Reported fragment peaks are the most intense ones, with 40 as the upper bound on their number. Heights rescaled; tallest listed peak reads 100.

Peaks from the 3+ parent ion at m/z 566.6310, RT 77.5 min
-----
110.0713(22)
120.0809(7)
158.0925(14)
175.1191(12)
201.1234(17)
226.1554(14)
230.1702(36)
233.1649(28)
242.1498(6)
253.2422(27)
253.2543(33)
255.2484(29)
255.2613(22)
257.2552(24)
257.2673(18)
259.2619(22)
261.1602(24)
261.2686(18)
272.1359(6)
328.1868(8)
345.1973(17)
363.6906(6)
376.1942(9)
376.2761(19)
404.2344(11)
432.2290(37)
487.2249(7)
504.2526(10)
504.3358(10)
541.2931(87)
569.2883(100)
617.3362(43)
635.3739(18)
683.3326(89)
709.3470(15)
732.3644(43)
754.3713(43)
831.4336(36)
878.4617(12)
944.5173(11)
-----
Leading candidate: (+229.16)-DSHNALVDIQSGGR
Confidence: secure, 99%
Modified residues: a TMT 6/10/11-plex tag on the N-terminus
Molecular formula: C67[13C]4H117N22[15N]O25
Calculated mass: 1696.8696 Da
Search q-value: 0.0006
From protein: Eukaryotic translation initiation factor 3 subunit C (MGAL_10B020145, A0A8B6D4L3)
Taxon: Mytilus galloprovincialis
Neutral mass: 1696.871 Da
Residues the ladder does not order: S11-G13
Interpreted peaks:
mz,ion
110.0713,immonium H
158.0925,y1-NH3
175.1191,y1
230.1702,cleaved tag
242.1498,internal IQ
272.1359,y3-NH3
328.1868,internal LVD
345.1973,b1
376.1942,y4
404.2344,a2
432.2290,b2
487.2249,y5-NH3
504.2526,y5
541.2931,a3
569.2883,b3
617.3362,y6
683.3326,b4
732.3644,y7
754.3713,b5
831.4336,y8
944.5173,y9

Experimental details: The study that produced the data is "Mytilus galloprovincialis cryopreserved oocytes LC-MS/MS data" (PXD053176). The sample was prepared from Mytilus galloprovincialis. Recorded for this sample: material: oocytes; multiplexed conditions: seawater control, DMSO 1.5 M, ethylene glycol 1.5 M, each cryoprotectant with flash freezing or monitored slow freezing; fraction: 2. The proteins were cleaved with trypsin. Measured on LTQ Orbitrap Elite.